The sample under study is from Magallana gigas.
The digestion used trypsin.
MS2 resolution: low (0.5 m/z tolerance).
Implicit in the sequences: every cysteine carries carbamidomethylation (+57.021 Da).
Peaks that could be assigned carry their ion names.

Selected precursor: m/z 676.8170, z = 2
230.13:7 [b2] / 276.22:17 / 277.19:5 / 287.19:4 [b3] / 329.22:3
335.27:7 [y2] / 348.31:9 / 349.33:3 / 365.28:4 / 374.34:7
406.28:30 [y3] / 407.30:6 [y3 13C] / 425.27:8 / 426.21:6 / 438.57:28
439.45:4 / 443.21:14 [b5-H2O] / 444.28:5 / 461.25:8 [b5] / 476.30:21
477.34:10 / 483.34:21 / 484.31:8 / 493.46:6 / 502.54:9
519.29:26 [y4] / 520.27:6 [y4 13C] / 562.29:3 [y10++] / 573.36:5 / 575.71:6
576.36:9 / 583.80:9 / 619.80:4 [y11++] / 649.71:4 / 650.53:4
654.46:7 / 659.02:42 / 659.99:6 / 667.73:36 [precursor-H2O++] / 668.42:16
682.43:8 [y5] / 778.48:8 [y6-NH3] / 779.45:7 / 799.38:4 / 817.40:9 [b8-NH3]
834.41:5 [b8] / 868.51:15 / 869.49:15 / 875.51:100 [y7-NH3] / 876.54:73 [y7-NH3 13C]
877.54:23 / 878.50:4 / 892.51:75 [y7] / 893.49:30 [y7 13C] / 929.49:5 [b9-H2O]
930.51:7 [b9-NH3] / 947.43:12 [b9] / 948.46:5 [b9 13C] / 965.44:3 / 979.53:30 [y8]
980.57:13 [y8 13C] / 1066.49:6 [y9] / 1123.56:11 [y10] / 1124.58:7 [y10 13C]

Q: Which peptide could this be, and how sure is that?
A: NDGSSPLYIACR (prob. 99%)

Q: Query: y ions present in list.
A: y2, y3, y4, y5, y7, y8, y9, y10 and y11.

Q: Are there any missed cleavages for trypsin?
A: Zero.

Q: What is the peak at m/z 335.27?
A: Assignment for m/z 335.27: y2, i.e. the last 2 residues (CR), charge 1+.

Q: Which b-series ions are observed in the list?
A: b2, b3, b5, b8 and b9.